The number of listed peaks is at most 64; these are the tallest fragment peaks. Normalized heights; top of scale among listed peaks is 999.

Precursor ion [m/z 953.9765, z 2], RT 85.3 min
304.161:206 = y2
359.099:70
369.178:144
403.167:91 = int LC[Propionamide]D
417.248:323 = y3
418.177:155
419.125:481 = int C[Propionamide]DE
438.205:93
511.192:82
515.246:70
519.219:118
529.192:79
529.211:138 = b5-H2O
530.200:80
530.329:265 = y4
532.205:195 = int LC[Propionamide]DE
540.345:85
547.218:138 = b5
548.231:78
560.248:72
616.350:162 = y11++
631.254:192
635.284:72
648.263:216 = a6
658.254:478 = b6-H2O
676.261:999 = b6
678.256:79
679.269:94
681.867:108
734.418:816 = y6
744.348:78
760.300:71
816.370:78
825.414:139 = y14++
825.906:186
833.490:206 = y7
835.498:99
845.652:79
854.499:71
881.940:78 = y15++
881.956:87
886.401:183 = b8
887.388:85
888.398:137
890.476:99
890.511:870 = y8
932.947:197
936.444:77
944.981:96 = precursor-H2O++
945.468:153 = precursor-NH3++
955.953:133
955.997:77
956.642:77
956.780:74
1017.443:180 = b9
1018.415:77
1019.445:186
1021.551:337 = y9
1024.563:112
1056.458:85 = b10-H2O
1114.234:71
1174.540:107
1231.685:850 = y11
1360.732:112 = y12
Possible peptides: {"GSLC[Propionamide]DEPLMGVGFIIER": "70%"}

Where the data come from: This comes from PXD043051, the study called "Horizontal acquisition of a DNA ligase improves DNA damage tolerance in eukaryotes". The sample was prepared from Adineta vaga. The sample: material: whole animal soluble protein extract. For digestion, trypsin was used. Measurements were performed with timsTOF Pro as the instrument.